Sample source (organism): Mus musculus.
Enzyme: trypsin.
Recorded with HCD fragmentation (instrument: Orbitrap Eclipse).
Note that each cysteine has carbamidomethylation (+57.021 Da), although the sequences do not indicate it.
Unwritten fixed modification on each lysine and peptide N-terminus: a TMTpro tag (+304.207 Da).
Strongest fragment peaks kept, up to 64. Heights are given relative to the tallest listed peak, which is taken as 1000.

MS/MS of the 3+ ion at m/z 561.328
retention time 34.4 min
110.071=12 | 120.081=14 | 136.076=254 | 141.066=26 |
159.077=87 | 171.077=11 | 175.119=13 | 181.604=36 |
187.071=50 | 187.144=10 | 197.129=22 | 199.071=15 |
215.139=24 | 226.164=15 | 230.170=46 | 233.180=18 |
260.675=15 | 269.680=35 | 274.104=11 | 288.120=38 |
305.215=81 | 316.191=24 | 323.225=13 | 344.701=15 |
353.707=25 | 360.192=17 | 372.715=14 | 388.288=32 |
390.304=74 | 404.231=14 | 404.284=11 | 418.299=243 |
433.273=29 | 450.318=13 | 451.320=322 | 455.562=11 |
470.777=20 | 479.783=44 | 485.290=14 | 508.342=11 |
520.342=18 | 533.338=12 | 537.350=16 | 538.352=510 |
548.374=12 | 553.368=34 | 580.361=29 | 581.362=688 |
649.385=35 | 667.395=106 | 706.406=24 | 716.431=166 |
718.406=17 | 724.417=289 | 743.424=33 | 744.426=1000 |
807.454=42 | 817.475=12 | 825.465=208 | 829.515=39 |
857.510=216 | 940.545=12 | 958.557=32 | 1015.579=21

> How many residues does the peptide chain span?
9 residues in total.

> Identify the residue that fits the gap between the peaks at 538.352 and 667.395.
The residue mass of glutamate (E) is 129.043, which matches the gap of 129.043.

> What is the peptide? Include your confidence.
1) IYYITGESK, 99%

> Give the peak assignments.
- b3, 744.426
- b2, 581.362
- y2, 538.352
- y1, 451.320
- y4, 724.417
- imm Y, 136.076
- b1, 418.299
- b4, 857.510
- y5, 825.465
- a3, 716.431
- y3, 667.395
- internal-TG, 159.077
- intact tag, 305.215
- a1, 390.304
- internal-GE, 187.071
- y5-H2O, 807.454
- a4, 829.515
- internal-TGE, 288.120
- y2 2+, 269.680
- y3-H2O, 649.385
- a2, 553.368
- b5, 958.557
- internal-TG-H2O, 141.066
- y4-H2O 2+, 353.707
- y4-H2O, 706.406
- internal-IT, 215.139
- internal-IT-H2O, 197.129
- b6, 1015.579
- y2-H2O, 520.342
- y2-H2O 2+, 260.675
- y1 2+, 226.164
- y5-H2O 2+, 404.231
- b5-H2O, 940.545
- internal-GES, 274.104
- internal-IT-CO, 187.144